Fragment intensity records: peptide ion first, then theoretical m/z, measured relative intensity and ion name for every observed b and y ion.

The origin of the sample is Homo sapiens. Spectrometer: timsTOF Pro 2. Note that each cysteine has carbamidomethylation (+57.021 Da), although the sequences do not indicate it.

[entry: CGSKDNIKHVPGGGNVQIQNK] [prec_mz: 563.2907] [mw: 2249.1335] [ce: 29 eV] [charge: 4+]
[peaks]
(389.214 : 574) "y3"
(433.186 : 593) "b4"
(502.298 : 685) "y4"
(520.751 : 852) "b9(2+)"
(548.213 : 676) "b5"
(570.285 : 1000) "b10(2+)"
(630.357 : 685) "y5"
(662.256 : 444) "b6"
(675.833 : 639) "b13(2+)"
(704.344 : 871) "b14(2+)"
(729.425 : 93) "y6"
(761.365 : 981) "b15(2+)"
(775.340 : 241) "b7"
(903.435 : 333) "b8"
(1014.533 : 444) "y10"
(1139.563 : 629) "b10"
END

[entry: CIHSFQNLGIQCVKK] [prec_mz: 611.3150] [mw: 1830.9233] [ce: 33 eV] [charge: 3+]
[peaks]
(275.208 : 638) "y2"
(411.181 : 450) "b3"
(416.739 : 705) "y7(2+)"
(444.195 : 523) "b7(2+)"
(473.281 : 577) "y8(2+)"
(498.213 : 530) "b4"
(500.737 : 423) "b8(2+)"
(534.307 : 470) "y4"
(645.281 : 758) "b5"
(662.365 : 718) "y5"
(711.382 : 745) "y12(2+)"
(773.340 : 67) "b6"
(775.449 : 403) "y6"
(779.912 : 517) "y13(2+)"
(832.471 : 718) "y7"
(887.383 : 1000) "b7"
(945.555 : 403) "y8"
(1000.467 : 67) "b8"
(1057.488 : 335) "b9"
(1059.598 : 195) "y9"
(1421.757 : 242) "y12"
END

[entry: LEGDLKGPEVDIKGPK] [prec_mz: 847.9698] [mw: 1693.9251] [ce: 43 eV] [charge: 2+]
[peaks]
(542.366 : 1000) "y5"
(756.461 : 979) "y7"
(982.557 : 771) "y9"
(1038.547 : 250) "b10"
(1039.578 : 979) "y10"
(1167.673 : 562) "y11"
END

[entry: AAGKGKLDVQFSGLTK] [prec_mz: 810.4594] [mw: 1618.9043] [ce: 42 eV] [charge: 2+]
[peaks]
(248.160 : 900) "y2"
(385.219 : 510) "b5"
(505.298 : 660) "y5"
(513.314 : 600) "b6"
(626.398 : 600) "b7"
(652.366 : 630) "y6"
(741.425 : 560) "b8"
(840.494 : 400) "b9"
(879.493 : 680) "y8"
(994.520 : 880) "y9"
(1107.604 : 440) "y10"
(1115.621 : 480) "b11"
(1235.699 : 450) "y11"
(1292.721 : 250) "y12"
(1372.758 : 1000) "b14"
(1420.816 : 650) "y13"
END

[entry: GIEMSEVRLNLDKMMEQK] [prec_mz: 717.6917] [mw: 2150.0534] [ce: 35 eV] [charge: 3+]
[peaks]
(275.171 : 1000) "y2"
(300.155 : 661) "b3"
(397.699 : 688) "y6(2+)"
(431.196 : 321) "b4"
(535.254 : 477) "y4"
(666.295 : 725) "y5"
(746.339 : 679) "b7"
(794.390 : 651) "y6"
(817.424 : 936) "y13(2+)"
(860.940 : 807) "y14(2+)"
(909.417 : 266) "y7"
(926.460 : 514) "y15(2+)"
(990.981 : 780) "y16(2+)"
(1242.651 : 780) "b11"
END

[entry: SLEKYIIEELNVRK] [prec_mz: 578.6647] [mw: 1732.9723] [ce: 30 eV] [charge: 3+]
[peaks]
(458.261 : 158) "b4"
(500.793 : 633) "y8(2+)"
(516.325 : 858) "y4"
(621.324 : 650) "b5"
(629.409 : 442) "y5"
(638.867 : 850) "y10(2+)"
(702.914 : 467) "y11(2+)"
(716.390 : 392) "b12(2+)"
(734.408 : 1000) "b6"
(758.452 : 817) "y6"
(767.435 : 825) "y12(2+)"
(794.441 : 783) "b13(2+)"
(823.977 : 475) "y13(2+)"
(847.492 : 483) "b7"
(887.495 : 192) "y7"
(976.535 : 500) "b8"
(1000.579 : 342) "y8"
(1105.578 : 575) "b9"
(1276.726 : 75) "y10"
END

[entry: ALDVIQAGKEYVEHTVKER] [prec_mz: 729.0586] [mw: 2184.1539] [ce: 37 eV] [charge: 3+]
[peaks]
(300.155 : 315) "b3"
(304.162 : 362) "y2"
(385.219 : 336) "y6(2+)"
(399.224 : 864) "b4"
(432.257 : 111) "y3"
(449.741 : 506) "y7(2+)"
(512.308 : 85) "b5"
(513.285 : 506) "b10(2+)"
(531.325 : 434) "y4"
(580.807 : 481) "y9(2+)"
(632.373 : 323) "y5"
(640.366 : 247) "b6"
(644.351 : 472) "b12(2+)"
(645.328 : 362) "y10(2+)"
(709.375 : 451) "y11(2+)"
(711.404 : 217) "b7"
(737.886 : 732) "y12(2+)"
(768.425 : 328) "b8"
(769.432 : 528) "y6"
(773.405 : 643) "y13(2+)"
(777.402 : 332) "b14(2+)"
(827.925 : 260) "b15(2+)"
(837.434 : 438) "y14(2+)"
(893.976 : 1000) "y15(2+)"
(898.474 : 583) "y7"
(941.507 : 196) "b17(2+)"
(943.510 : 400) "y16(2+)"
(997.543 : 311) "y8"
(1001.024 : 519) "y17(2+)"
(1006.028 : 234) "b18(2+)"
(1025.563 : 226) "b10"
(1057.566 : 362) "y18(2+)"
(1160.606 : 485) "y9"
(1188.626 : 170) "b11"
(1287.694 : 77) "b12"
(1289.648 : 260) "y10"
(1416.737 : 38) "b13"
(1417.743 : 115) "y11"
END

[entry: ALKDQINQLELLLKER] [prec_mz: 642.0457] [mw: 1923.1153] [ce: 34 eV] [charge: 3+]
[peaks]
(304.162 : 398) "y2"
(428.250 : 359) "b4"
(545.341 : 311) "y4"
(628.372 : 835) "y10(2+)"
(658.425 : 718) "y5"
(669.393 : 835) "b6"
(684.914 : 660) "y11(2+)"
(748.943 : 757) "y12(2+)"
(771.509 : 563) "y6"
(783.436 : 524) "b7"
(806.457 : 1000) "y13(2+)"
(870.504 : 612) "y14(2+)"
(900.551 : 553) "y7"
(911.495 : 388) "b8"
(927.046 : 699) "y15(2+)"
(1013.635 : 379) "y8"
(1141.694 : 563) "y9"
(1255.737 : 515) "y10"
(1368.821 : 417) "y11"
END